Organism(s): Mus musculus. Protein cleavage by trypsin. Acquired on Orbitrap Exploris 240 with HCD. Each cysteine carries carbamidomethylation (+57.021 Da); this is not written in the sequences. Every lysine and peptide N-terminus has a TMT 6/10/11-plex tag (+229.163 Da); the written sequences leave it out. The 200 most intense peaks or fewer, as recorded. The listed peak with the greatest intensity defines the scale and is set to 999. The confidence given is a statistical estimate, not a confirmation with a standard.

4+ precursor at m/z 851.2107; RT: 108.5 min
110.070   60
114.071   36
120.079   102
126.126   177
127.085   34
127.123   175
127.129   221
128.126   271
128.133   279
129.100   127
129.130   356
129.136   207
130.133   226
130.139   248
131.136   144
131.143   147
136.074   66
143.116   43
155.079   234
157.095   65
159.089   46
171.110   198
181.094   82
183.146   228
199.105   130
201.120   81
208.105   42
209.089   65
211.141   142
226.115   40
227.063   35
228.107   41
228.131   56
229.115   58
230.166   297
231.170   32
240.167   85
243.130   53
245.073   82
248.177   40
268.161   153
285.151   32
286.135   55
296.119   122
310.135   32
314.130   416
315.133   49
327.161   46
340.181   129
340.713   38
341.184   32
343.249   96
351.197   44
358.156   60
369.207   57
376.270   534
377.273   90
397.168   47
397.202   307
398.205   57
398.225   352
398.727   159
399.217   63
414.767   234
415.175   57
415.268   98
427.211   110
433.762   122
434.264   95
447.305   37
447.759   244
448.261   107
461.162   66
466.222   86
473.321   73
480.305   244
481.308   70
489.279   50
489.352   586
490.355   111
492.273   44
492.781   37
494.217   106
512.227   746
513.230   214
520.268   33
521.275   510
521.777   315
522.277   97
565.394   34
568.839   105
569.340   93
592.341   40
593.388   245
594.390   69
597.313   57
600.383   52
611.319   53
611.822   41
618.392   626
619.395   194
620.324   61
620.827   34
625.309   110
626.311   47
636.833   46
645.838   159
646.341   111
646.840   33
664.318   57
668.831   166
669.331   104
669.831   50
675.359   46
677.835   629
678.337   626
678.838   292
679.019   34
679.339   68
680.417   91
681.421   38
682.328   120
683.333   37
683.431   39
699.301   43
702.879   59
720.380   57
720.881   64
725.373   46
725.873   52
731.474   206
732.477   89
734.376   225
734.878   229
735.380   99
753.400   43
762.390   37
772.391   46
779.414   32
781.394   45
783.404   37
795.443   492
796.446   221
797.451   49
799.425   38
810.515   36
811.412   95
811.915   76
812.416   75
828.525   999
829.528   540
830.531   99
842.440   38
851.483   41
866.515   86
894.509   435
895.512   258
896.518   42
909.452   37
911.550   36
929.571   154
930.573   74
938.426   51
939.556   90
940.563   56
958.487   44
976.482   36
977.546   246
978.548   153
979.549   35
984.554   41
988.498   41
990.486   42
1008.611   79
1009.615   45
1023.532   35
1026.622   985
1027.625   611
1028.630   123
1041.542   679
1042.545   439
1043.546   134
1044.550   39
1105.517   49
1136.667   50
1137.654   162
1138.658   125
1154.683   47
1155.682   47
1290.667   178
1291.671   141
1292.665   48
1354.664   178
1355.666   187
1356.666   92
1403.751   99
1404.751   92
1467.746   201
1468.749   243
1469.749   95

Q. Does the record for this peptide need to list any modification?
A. Yes, the peptide carries oxidation on M7.

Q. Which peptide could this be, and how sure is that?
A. IHISDVM(ox)PTDLPGLEDLGVQPTPLELK - 0.99

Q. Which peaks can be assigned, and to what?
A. 110.070 is imm. H, 126.126 is reporter, 127.085 is internal-PG-28, 127.123 is reporter, 127.129 is reporter, 128.126 is reporter, 128.133 is reporter, 129.100 is internal-GV-28, 129.130 is reporter, 129.136 is reporter, 130.133 is reporter, 130.139 is reporter, 131.136 is reporter, 131.143 is reporter, 143.116 is internal-GL-28, 155.079 is internal-PG, 157.095 is internal-GV, 171.110 is internal-GL, 181.094 is internal-PT-18, 183.146 is internal-LP-28, 199.105 is internal-PT, 201.120 is internal-IS, 211.141 is internal-LP, 226.115 is internal-QP, 227.063 is internal-ED-18, 228.131 is internal-VQ, 229.115 is internal-DL, 230.166 is tag ion, 231.170 is tag ion M+1, 243.130 is internal-LE, 245.073 is internal-ED, 268.161 is internal-LPG, 285.151 is internal-GVQ, 286.135 is internal-DLG, 296.119 is internal-PTD-18, 314.130 is internal-PTD, 315.133 is internal-PTD M+1, 327.161 is internal-QPT, 340.181 is internal-PLE, 340.713 is b4^2+, 341.184 is internal-PLE M+1, 343.249 is b1, 358.156 is internal-LED, 376.270 is y1, 377.273 is y1 M+1, 397.202 is internal-PGLE, 398.205 is internal-PGLE M+1, 398.225 is b5^2+, 398.727 is b5^2+ M+1, 414.767 is y5^2+, 415.175 is internal-GLED, 415.268 is y5^2+ M+1, 427.211 is internal-PTDL, 447.759 is b6^2+, 448.261 is b6^2+ M+1, 461.162 is internal-M(ox)PTD, 480.305 is b2, 481.308 is b2 M+1, 489.352 is y2, 490.355 is y2 M+1, 512.227 is internal-PGLED, 513.230 is internal-PGLED M+1, 521.275 is b7^2+, 521.777 is b7^2+ M+1, 522.277 is b7^2+ M+2, 565.394 is a3, 568.839 is y8-18^2+, 569.340 is y8-18^2+ M+1, 593.388 is b3, 594.390 is b3 M+1, 600.383 is y3-18, 611.319 is b9-18^2+, 611.822 is b9-18^2+ M+1, 618.392 is y3, 619.395 is y3 M+1, 620.324 is b9^2+, 620.827 is b9^2+ M+1, 625.309 is internal-PGLEDL, 626.311 is internal-PGLEDL M+1, 668.831 is b10-18^2+, 669.331 is b10-18^2+ M+1, 669.831 is b10-18^2+ M+2, 677.835 is b10^2+, 678.337 is b10^2+ M+1, 678.838 is b10^2+ M+2, 679.339 is b10^2+ M+3, 680.417 is b4, 681.421 is b4 M+1, 725.373 is b11-18^2+, 725.873 is b11-18^2+ M+1, 731.474 is y4, 732.477 is y4 M+1, 734.376 is b11^2+, 734.878 is b11^2+ M+1, 735.380 is b11^2+ M+2, 795.443 is b5, 796.446 is b5 M+1, 797.451 is b5 M+2, 810.515 is y5-18, 811.412 is b13^2+, 811.915 is b13^2+ M+1, 812.416 is b13^2+ M+2, 828.525 is y5, 829.528 is y5 M+1, 830.531 is y5 M+2, 866.515 is a6, 894.509 is b6, 895.512 is b6 M+1, 896.518 is b6 M+2, 929.571 is y6, 930.573 is y6 M+1, 977.546 is b7-64, 978.548 is b7-64 M+1, 979.549 is b7-64 M+2, 1008.611 is y7-18, 1009.615 is y7-18 M+1, 1023.532 is b7-18, 1026.622 is y7, 1027.625 is y7 M+1, 1028.630 is y7 M+2, 1041.542 is b7, 1042.545 is b7 M+1, 1043.546 is b7 M+2, 1044.550 is b7 M+3, 1136.667 is y8-18, 1137.654 is y8-17, 1138.658 is y8-17 M+1, 1154.683 is y8, 1155.682 is y8 M+1, 1290.667 is b10-64, 1291.671 is b10-64 M+1, 1292.665 is b10-64 M+2, 1354.664 is b10, 1355.666 is b10 M+1, 1356.666 is b10 M+2, 1403.751 is b11-64, 1404.751 is b11-64 M+1, 1467.746 is b11, 1468.749 is b11 M+1, 1469.749 is b11 M+2

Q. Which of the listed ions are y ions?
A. y1, y2, y3, y4, y5, y6, y7 and y8.

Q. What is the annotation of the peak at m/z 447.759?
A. m/z 447.759 is identified as b6^2+, representing the first 6 residues (IHISDV), charge 2+.

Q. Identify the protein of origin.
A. NADH dehydrogenase [ubiquinone] 1 alpha subcomplex subunit 9, mitochondrial (Ndufa9, Q9DC69), residues 322 to 348.